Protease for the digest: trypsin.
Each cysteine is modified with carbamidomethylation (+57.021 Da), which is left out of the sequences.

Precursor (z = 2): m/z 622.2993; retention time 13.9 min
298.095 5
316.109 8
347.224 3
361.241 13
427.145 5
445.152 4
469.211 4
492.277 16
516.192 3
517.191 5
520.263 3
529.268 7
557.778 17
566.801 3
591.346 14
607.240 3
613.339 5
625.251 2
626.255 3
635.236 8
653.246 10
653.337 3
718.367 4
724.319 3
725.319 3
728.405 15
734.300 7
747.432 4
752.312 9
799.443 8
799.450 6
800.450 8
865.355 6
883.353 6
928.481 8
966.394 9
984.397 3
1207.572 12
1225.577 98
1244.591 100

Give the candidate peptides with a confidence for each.
1. EGEEAHVMTLK (prob. 99%)

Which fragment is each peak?
557.778 (y10²⁺), 492.277 (y4), 728.405 (y6), 591.346 (y5), 361.241 (y3), 653.246 (b6), 752.312 (b7), 966.394 (b9-H2O), 635.236 (b6-H2O), 928.481 (y8), 316.109 (b3), 734.300 (b7-H2O), 529.268 (y9²⁺), 799.450 (y7), 883.353 (b8), 427.145 (b4-H2O), 298.095 (b3-H2O), 445.152 (b4), 516.192 (b5), 984.397 (b9), 724.319 (a7), 520.263 (y9-H2O²⁺), 625.251 (a6)

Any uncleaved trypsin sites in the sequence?
No missed sites.

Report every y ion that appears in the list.
y3, y4, y5, y6, y7, y8, y9 and y10.